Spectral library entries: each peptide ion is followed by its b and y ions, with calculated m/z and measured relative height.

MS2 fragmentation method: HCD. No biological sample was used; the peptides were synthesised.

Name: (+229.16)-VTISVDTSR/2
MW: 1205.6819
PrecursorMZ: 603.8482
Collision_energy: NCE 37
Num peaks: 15
175.119 37 y1
262.151 7 y2
329.239 34 b1
363.199 100 y3
430.286 25 b2
478.226 5 y4
543.370 22 b3
577.294 3 y5
630.402 32 b4
664.326 13 y6
729.471 11 b5
777.410 10 y7
844.498 66 b6
878.458 44 y8
945.545 7 b7

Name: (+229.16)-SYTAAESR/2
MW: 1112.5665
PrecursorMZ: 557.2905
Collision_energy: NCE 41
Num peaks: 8
175.119 48 y1
262.151 100 y2
480.266 47 b2
581.313 38 b3
634.315 9 y6
652.350 51 b4
723.387 46 b5
852.430 26 b6

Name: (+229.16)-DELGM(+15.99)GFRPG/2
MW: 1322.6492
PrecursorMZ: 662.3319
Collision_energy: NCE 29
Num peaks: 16
173.092 51 y2
329.193 5 y3
345.197 62 b1
474.240 36 b2
476.262 2 y4
533.283 16 y5
576.289 100 b8^2+
587.324 30 b3
624.816 5 b9^2+
644.345 19 b4
737.340 6 y7
791.381 10 b5
848.402 8 b6
850.424 8 y8
979.467 18 y9
995.471 4 b7

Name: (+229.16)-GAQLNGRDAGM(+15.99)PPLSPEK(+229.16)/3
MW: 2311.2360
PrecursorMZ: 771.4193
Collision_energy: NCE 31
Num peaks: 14
376.276 14 y1
498.800 32 y7^2+
521.286 14 b8^2+
585.315 5 b10^2+
602.371 23 y3
658.833 18 b11^2+
689.403 14 y4
771.911 100 y12^2+
812.427 9 b14^2+
855.943 9 b15^2+
899.540 9 y6
968.991 5 b17^2+
996.593 23 y7
1316.658 5 b11

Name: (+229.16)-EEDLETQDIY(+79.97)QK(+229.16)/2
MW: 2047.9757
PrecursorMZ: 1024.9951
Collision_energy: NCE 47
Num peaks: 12
359.213 34 b1
376.276 25 y1
488.255 22 b2
504.334 9 y2
603.282 100 b3
716.366 15 b4
747.364 3 y3
845.409 16 b5
860.448 2 y4
946.457 3 b6
1074.515 2 b7
1189.542 9 b8

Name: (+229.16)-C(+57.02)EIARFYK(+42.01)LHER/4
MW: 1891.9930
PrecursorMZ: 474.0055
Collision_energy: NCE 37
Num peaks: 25
175.119 48 y1
221.114 41 y3^2+
277.656 6 y4^2+
304.162 48 y2
362.709 3 y5^2+
390.201 27 b1
430.237 16 b5^2+
441.220 100 y3
444.240 7 y6^2+
458.926 10 y10^3+
503.771 16 b6^2+
519.243 52 b2
554.305 47 y4
585.302 33 b7^2+
595.825 6 y8^2+
631.344 34 y9^2+
632.328 13 b3
670.355 66 b8^2+
687.886 12 y10^2+
703.365 6 b4
724.410 11 y5
726.897 13 b9^2+
752.407 26 y11^2+
887.473 8 y6
1034.542 4 y7

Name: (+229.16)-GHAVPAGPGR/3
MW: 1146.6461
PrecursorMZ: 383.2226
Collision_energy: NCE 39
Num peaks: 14
175.119 17 y1
212.629 53 b2^2+
229.130 2 y5^2+
232.140 2 y2
248.147 13 b3^2+
277.656 15 y6^2+
287.192 13 b1
329.193 6 y3
386.215 31 y4
424.251 100 b2
457.252 43 y5
495.288 62 b3
554.305 60 y6
594.356 5 b4

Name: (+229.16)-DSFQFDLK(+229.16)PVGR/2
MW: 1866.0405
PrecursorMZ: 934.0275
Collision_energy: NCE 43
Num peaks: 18
175.119 49 y1
232.140 19 y2
331.209 7 y3
345.197 100 b1
428.262 82 y4
432.229 67 b2
449.805 15 y6^2+
579.298 36 b3
707.356 39 b4
720.400 11 b8^2+
785.519 17 y5
854.425 11 b5
898.604 86 y6
969.452 66 b6
1013.630 5 y7
1082.536 9 b7
1160.699 7 y8
1522.858 7 y11